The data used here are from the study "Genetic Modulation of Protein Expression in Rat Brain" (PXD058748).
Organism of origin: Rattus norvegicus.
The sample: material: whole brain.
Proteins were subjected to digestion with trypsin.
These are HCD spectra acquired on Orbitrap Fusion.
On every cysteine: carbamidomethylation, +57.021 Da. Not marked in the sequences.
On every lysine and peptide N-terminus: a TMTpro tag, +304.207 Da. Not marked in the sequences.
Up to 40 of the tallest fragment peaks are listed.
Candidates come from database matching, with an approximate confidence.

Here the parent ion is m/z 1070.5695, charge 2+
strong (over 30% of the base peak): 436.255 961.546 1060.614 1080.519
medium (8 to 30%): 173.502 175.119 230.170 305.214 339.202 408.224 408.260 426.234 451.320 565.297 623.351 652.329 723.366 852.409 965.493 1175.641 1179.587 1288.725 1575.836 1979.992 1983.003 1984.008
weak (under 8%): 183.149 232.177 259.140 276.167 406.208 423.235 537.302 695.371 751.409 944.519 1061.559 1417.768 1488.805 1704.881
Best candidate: MESAELDVPIQSIFTR
Estimated confidence: almost certain, 99%
Chemical formula: C88[13C]7H155N21[15N]2O30S
Cleavages seen: 13 of 15
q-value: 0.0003
Protein: Thrombospondin-1 (Thbs1, A0A0G2JV24)
Position in protein: 174-189
Precursor neutral mass: 2139.124 Da
Peak assignments: 175.119 y1, 259.140 y2-NH3, 276.167 y2, 305.214 tag ion, 339.202 int. PIQ, 406.208 y3-NH3, 408.260 a1, 423.235 y3, 426.234 int. PIQS, 436.255 b1, 537.302 a2, 565.297 b2, 623.351 y5, 652.329 b3, 695.371 a4, 723.366 b4, 751.409 y6, 852.409 b5, 944.519 y8-NH3, 961.546 y8, 965.493 b6, 1060.614 y9, 1061.559 parent-H2O++, 1080.519 b7, 1175.641 y10, 1179.587 b8, 1288.725 y11, 1417.768 y12, 1488.805 y13, 1575.836 y14, 1704.881 y15